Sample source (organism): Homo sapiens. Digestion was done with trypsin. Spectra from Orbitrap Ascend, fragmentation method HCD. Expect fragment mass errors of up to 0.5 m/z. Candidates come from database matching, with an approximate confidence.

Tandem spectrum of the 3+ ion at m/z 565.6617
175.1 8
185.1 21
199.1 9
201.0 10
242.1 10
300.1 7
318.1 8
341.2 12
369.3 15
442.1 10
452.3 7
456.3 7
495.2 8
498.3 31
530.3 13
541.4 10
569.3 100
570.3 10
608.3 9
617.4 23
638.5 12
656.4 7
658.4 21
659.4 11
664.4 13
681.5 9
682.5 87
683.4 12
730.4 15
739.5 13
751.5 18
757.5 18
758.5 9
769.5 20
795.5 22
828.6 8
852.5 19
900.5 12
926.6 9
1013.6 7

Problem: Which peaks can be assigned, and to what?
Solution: 185.1 (y1 +R[+10.0083]) | 369.3 (y3 +AI) | 498.3 (y4 +E) | 795.5 (y7 +ILA) | 926.6 (y8 +M) | 242.1 (b2 +IQ) | 341.2 (b3 +V) | 769.5 (b7) | 900.5 (b8 +M) | 751.5 (b7-H2O) | 541.4 (a5) | 569.3 (y5 or b5) | 682.5 (y6 or b6)

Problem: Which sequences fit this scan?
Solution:
1. IQVIDISMILAEAIR[+10.0083]: 99%